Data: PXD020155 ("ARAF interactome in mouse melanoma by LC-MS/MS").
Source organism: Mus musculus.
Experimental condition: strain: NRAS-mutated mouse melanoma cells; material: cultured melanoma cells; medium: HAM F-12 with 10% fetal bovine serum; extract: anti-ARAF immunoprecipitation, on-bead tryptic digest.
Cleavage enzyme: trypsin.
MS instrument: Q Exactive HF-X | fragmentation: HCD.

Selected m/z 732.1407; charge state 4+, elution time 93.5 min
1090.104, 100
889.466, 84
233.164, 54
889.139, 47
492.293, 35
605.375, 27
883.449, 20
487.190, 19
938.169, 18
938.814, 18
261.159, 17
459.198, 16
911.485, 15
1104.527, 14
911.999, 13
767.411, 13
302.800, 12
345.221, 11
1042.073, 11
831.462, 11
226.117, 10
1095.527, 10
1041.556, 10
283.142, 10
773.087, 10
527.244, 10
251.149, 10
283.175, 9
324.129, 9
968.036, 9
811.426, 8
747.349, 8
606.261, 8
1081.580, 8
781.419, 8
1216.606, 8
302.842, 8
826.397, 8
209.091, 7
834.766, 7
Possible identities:
  LFYADHPFIFLVRDNQSGSLLFIGR: fairly high
Modifications: none | Formula: C139H205N35O35 | Mass error: -0.0 ppm | Share of listed intensity explained: 70% | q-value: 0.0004 | Protein: Serpin H1 (Serpinh1, P19324) | Protein positions: 380-404 | Precursor neutral mass: 2924.534 Da | Order not fixed by the main ion series: A4-H6, P7-F8, F10-L11, V12-S19, I23-R25
Ions assigned:
y(19) 2+ 1090.104
y(23) 3+ isotope 889.466
a(2) 233.164
y(23) 3+ 889.139
y(4) 492.293
y(5) 605.375
YADH internal 487.190
y(24) 3+ 938.169
b(2) 261.159
y(16) 2+ 911.485
b(19) 2+ 1104.527
y(3) 345.221
b(19)-H2O 2+ 1095.527
ADH internal 324.129
y(17) 2+ 968.036
b(6) 747.349
y(19)-NH3 2+ 1081.580
y(14) 2+ 781.419
b(7)-H2O 826.397
y(22) 3+ 834.766